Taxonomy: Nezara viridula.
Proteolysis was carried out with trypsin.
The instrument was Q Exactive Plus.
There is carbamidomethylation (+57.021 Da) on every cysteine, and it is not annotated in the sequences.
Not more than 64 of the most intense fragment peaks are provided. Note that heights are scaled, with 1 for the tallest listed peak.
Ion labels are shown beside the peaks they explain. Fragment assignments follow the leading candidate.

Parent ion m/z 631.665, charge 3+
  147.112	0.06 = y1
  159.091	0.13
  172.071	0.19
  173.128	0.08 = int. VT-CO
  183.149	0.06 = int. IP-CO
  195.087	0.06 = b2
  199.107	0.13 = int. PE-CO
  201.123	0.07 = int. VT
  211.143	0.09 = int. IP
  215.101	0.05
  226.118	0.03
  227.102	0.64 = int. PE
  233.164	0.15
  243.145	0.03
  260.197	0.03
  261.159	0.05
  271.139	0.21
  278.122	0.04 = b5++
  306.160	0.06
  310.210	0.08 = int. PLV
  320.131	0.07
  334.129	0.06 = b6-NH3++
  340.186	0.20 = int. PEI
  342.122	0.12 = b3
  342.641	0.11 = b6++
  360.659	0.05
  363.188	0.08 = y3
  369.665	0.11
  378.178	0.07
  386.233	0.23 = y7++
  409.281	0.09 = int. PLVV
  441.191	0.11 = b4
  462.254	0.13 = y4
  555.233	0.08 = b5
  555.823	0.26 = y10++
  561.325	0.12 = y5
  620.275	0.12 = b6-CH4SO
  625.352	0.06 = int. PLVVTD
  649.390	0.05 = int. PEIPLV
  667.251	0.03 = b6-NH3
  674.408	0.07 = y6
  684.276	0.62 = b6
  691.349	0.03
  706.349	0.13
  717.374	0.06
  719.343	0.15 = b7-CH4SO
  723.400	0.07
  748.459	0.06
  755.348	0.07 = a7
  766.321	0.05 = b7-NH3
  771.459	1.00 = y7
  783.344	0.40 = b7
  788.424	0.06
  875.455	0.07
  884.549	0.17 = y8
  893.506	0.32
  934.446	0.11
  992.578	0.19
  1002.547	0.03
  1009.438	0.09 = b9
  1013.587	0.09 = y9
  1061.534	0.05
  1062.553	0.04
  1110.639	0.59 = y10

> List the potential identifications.
GHM[+15.9949]VNEVPEIPLVVTDK
Probability correct: 0.99
Apparently also in the isolation window: GNVVGIQTSFLK/2 at m/z 631.86, with 172.071: b2; 260.197: y2; 271.139: b3; 723.400: y6; 893.506: y8; 992.578: y9